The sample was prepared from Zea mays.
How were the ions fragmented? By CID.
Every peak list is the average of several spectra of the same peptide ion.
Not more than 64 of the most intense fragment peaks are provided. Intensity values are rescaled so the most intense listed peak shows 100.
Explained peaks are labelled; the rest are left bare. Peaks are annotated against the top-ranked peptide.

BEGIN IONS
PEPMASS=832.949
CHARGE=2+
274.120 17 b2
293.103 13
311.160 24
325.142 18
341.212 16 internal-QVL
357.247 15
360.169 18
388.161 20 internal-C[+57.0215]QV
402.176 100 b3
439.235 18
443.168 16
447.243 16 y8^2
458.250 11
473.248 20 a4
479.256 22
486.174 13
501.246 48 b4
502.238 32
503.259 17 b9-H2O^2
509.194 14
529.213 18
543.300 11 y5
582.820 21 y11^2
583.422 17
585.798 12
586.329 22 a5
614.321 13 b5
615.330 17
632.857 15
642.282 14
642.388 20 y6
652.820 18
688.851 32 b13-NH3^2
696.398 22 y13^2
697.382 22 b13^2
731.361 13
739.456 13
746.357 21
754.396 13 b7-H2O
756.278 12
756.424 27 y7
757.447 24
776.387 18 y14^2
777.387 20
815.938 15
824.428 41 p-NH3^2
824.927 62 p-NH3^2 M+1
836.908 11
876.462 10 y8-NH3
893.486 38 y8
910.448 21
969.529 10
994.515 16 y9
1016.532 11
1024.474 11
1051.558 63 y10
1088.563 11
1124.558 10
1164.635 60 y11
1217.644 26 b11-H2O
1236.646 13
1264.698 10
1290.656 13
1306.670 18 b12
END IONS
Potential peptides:
1) LC[+57.0215]QVLGTHNVLASPR (confidence 99%)
Mods: carbamidomethylation on C2 | Formula: C71H121N23O21S | Theoretical neutral mass: 1663.8828 Da | Share of listed intensity explained: 59% | Bonds covered: 12 of 14 | Residues whose order the peaks leave open: L11-A12, P14-R15